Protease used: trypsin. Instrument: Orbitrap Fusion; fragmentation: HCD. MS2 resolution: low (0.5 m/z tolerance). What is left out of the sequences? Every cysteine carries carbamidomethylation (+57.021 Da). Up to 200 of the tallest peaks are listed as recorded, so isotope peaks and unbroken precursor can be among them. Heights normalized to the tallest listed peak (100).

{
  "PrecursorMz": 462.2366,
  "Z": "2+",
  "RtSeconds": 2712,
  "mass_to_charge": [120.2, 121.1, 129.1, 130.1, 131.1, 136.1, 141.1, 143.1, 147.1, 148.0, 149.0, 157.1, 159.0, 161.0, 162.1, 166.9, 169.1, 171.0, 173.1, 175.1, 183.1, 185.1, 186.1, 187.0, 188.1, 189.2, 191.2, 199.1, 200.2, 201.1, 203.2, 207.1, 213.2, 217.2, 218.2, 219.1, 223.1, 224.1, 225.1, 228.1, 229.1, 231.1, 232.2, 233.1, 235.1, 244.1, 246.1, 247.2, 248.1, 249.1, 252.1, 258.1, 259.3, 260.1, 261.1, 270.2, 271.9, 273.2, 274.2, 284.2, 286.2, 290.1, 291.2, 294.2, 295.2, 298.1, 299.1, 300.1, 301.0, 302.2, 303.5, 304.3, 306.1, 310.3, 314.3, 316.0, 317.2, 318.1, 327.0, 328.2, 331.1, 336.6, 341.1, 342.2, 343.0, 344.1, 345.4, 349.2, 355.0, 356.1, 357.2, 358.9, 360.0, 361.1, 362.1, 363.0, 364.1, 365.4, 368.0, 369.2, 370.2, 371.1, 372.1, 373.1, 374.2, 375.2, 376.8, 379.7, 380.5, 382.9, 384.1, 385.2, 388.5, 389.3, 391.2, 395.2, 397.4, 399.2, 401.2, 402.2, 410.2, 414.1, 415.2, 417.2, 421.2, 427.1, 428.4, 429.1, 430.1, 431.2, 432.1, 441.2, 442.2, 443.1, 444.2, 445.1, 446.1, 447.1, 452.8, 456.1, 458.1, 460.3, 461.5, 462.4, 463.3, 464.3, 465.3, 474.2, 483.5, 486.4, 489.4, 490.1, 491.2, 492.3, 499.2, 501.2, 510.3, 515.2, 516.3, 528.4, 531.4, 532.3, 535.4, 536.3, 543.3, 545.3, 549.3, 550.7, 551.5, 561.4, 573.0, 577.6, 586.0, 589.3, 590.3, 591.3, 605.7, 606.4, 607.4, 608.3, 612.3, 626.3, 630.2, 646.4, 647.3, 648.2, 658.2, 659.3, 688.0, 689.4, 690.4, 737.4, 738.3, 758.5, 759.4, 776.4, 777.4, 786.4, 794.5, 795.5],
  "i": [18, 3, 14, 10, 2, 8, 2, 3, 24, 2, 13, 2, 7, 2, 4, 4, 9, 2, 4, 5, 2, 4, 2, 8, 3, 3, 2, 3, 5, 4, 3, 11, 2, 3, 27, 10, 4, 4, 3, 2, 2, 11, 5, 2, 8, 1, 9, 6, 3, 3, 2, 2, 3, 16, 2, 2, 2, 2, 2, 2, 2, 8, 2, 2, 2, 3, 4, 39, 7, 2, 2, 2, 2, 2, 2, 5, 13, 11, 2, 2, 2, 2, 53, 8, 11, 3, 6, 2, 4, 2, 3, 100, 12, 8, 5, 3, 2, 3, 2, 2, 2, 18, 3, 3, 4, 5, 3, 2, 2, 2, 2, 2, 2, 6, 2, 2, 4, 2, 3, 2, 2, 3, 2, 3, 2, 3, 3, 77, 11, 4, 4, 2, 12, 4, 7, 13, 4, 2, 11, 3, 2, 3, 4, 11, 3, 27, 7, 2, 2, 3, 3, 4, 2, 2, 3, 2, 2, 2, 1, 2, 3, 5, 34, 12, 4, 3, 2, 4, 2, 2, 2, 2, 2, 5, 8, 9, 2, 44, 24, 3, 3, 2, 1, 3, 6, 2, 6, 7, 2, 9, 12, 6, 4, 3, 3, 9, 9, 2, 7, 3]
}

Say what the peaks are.
120.2	imm(F)
129.1	y1-H2O
147.1	y1
169.1	b2-H2O
187.0	b2
218.2	y2
290.1	a3
300.1	b3-H2O
317.2	y3
371.1	b4-H2O
372.1	b4-H2O isotope
442.2	b5-H2O
443.1	b5-H2O isotope
464.3	y4
465.3	y4 isotope
535.4	y5
536.3	y5 isotope
606.4	y6
737.4	y7

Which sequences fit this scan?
{"EGMAAFVAK": "99%"}

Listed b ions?
b2.

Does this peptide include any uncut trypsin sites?
The peptide contains none.